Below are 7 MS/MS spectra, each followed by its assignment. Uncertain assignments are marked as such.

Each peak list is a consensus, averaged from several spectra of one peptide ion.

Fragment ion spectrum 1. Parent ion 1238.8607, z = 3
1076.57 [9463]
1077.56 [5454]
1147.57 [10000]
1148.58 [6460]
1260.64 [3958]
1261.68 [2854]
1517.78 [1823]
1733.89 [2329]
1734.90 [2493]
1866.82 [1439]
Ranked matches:
1) QVEVS(ph)DNEEAADKEEEVTDEQLAFEMFEFAR (low)
2) QVEVSDNEEAADKEEEVT(ph)DEQLAFEMFEFAR (very low)
These differ only in where the modification sits.
Marked peaks for the leading candidate: y(8) 1076.57, y(8) isotope 1077.56, y(9) 1147.57, y(9) isotope 1148.58, y(10) 1260.64, y(10) isotope 1261.68, y(12) 1517.78, y(14) 1733.89, y(14) isotope 1734.90

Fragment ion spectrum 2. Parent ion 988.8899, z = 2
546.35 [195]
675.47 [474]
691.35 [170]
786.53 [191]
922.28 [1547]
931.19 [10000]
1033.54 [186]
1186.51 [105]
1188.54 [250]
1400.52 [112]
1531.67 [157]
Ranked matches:
1) AVC(cam)DMNSS(ph)DIEERNEK (low)
2) AVC(cam)DMNS(ph)SDIEERNEK (low)
These differ only in where the modification sits.
Marked peaks for the leading candidate: y(4) 546.35, y(5) 675.47, b(6) 691.35, y(10)-98 1188.54, y(12) 1531.67

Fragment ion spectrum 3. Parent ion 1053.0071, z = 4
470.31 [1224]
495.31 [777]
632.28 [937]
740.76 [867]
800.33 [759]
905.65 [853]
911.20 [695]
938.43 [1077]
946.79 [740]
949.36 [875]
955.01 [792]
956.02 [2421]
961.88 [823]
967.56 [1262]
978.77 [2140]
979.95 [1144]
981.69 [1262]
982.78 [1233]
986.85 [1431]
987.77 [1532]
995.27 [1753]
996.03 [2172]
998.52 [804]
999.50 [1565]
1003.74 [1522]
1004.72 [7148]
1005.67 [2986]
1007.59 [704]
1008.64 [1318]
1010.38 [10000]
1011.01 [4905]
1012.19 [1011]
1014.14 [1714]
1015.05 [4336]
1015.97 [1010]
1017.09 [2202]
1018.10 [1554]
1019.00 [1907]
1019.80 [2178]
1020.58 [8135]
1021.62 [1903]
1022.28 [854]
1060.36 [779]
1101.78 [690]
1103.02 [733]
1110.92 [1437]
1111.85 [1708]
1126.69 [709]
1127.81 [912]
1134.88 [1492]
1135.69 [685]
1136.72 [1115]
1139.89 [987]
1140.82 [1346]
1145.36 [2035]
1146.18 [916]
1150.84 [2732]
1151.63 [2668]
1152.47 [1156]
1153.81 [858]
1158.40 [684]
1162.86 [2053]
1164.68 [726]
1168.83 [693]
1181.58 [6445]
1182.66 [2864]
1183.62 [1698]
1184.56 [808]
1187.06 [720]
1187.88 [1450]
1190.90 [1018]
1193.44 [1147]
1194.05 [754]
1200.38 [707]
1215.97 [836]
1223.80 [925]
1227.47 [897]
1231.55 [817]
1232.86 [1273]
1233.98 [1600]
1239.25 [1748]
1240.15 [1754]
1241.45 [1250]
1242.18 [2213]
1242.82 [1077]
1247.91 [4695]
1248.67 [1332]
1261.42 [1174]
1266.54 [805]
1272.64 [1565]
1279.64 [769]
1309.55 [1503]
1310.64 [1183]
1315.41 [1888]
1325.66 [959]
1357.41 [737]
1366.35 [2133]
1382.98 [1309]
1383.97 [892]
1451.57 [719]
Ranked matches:
1) HEEVHKPEEVHKHEENHKHEENHKPQMVGQAPPEK (high)
Formula: C180H274N58O58S
Calculated mass: 4207.9995 Da
Marked peaks: y(4) 470.31, b(4) 495.31, b(5) 632.28, y(9)-18 or b(15)^2+ 938.43, y(17)^2+ 978.77, b(24)^3+ 1010.38, b(18)^2+ 1127.81, y(11)-17 1164.68, y(11) 1181.58, y(11) isotope 1182.66, b(19)-18^2+ 1187.06, y(21)^2+ 1232.86, y(12) 1309.55, y(12) isotope 1310.64

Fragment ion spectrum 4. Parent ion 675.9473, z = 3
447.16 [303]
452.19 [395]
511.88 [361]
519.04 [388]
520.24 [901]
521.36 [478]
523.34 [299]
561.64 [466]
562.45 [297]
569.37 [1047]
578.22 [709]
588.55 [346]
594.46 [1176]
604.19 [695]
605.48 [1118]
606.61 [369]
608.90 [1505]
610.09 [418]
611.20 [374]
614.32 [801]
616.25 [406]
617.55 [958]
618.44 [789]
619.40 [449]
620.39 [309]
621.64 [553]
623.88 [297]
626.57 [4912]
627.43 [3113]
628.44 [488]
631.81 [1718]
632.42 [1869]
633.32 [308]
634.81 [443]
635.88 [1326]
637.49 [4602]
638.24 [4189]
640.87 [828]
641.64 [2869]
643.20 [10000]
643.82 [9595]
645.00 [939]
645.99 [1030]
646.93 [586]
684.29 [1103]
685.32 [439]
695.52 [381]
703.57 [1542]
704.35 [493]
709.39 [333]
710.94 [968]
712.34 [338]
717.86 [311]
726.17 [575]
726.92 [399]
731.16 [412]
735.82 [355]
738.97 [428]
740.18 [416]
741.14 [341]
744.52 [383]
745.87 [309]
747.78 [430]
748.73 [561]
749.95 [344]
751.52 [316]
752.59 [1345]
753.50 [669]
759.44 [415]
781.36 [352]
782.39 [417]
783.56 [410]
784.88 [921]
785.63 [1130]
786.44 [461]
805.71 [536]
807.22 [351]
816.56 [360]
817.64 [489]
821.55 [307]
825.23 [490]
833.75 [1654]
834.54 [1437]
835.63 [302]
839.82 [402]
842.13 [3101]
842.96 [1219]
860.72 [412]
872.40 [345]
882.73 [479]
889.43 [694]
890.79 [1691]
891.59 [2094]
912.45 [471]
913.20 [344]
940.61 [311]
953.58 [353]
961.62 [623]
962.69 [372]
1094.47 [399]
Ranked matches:
1) NMNYHNDINKYS(ph)NYR (high)
Formula: C83H121N26O30PS
Calculated mass: 2024.8200 Da
Species: Plasmodium falciparum
Marked peaks: y(3) 452.19, y(8)^2+ 569.37, y(13)^3+ 594.46, y(9)^2+ 626.57, parent-98^3+ 643.20, y(5)-98 or y(10)^2+ 684.29, y(11)-98^2+ 703.57, b(12)-98^2+ 738.97, y(11)^2+ 752.59, y(5) 782.39, y(12)-98^2+ 784.88, y(12)^2+ 833.75, y(13)-98^2+ 842.13, b(7) 889.43, y(13)^2+ 890.79

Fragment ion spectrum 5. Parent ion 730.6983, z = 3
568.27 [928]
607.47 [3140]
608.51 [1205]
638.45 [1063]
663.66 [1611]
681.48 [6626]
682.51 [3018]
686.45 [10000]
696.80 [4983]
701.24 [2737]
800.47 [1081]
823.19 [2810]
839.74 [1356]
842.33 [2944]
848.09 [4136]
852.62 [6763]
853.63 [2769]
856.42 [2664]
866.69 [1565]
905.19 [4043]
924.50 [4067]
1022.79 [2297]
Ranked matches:
1) NTSSKNVLLDDAS(ph)SALLPHK (very low)
2) NTSSKNVLLDDASS(ph)ALLPHK (very low)
3) NTS(ph)SKNVLLDDASSALLPHK (very low)
4) NTSS(ph)KNVLLDDASSALLPHK (very low)
These differ only in where the modification sits.
Marked peaks for the leading candidate: y(11)-98^2+ 568.27, y(5) 607.47, y(5) isotope 608.51, y(13)-98^2+ 681.48, b(17)-98^2+ 856.42, b(18)-98^2+ or b(17)^2+ 905.19, b(19)^2+ 1022.79

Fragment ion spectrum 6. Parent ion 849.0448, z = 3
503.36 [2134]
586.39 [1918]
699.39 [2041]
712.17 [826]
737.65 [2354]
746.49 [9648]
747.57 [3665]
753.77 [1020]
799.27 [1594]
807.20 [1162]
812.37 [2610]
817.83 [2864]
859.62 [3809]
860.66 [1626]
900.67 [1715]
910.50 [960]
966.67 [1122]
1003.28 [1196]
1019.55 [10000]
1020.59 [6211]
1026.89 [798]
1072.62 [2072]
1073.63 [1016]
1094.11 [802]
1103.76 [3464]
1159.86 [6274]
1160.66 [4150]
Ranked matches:
1) NILNMLDEETS(ph)SVC(cam)INENLEK (low)
2) NILNMLDEET(ph)SSVC(cam)INENLEK (very low)
3) NILNMLDEETSS(ph)VC(cam)INENLEK (very low)
These differ only in where the modification sits.
Marked peaks for the leading candidate: y(4) 503.36, b(5) 586.39, b(6) 699.39, y(12)^2+ 737.65, y(6) 746.49, y(6) isotope 747.57, y(7) 859.62, y(7) isotope 860.66, b(15)^2+ 900.67, y(8) 1019.55, y(8) isotope 1020.59, b(9) 1072.62, b(9) isotope 1073.63, y(18)-18^2+ 1094.11, y(19)^2+ 1159.86

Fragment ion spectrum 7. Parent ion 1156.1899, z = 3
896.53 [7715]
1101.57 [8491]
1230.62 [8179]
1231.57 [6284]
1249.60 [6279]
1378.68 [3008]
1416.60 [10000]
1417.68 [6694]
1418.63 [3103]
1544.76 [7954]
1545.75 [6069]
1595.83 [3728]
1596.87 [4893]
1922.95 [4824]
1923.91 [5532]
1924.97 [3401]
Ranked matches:
1) DRDTLEEIEEGEKPTESMESHQYQTEVTR (low)
Marked peaks: y(7) 896.53, b(9) 1101.57, b(10) 1230.62, b(10) isotope 1231.57, b(12) 1416.60, b(12) isotope 1417.68, b(13) 1544.76, b(13) isotope 1545.75, y(13) 1595.83, y(16) 1922.95, y(16) isotope 1923.91

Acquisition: Organism of origin: Plasmodium falciparum. Spectra were acquired by CID fragmentation. Fragment masses are of low resolution, good to about 0.5 m/z.